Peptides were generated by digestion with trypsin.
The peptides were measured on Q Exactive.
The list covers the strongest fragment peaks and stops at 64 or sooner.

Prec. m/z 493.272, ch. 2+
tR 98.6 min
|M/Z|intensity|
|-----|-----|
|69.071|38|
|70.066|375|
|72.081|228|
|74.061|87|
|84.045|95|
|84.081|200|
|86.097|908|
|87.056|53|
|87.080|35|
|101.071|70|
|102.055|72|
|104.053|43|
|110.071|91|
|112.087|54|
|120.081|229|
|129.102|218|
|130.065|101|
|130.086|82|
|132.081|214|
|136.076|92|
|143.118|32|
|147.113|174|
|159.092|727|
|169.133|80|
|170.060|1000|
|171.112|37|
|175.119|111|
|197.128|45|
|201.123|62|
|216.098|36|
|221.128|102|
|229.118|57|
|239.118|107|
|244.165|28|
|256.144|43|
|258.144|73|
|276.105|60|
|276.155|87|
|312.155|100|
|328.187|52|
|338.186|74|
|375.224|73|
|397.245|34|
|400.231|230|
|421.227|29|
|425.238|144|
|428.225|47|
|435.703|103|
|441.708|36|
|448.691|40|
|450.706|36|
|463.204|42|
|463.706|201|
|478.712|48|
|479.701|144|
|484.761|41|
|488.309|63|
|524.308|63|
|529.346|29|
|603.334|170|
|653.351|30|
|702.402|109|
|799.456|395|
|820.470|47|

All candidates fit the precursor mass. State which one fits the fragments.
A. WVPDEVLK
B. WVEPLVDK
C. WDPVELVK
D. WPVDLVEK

Option: D; peptide: WPVDLVEK.

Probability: 99%
Peak identities: 70.07 (P immonium); 72.08 (V immonium); 84.05 (E-18 immonium); 84.08 (K-17 immonium); 86.10 (L/I immonium); 102.06 (E immonium); 129.10 (y1-18); 130.09 (y1-17); 147.11 (y1); 159.09 (W immonium); 169.13 (internal-PV-28); 197.13 (internal-PV); 201.12 (internal-DL-28); 229.12 (internal-DL); 256.14 (a2); 258.14 (y2-18); 276.16 (y2); 312.16 (internal-PVD); 328.19 (internal-VDL); 375.22 (y3); 400.23 (y7^2+); 425.24 (internal-PVDL); 484.76 (prec-17^2+); 488.31 (y4); 524.31 (internal-PVDLV); 603.33 (y5); 653.35 (internal-PVDLVE); 702.40 (y6); 799.46 (y7)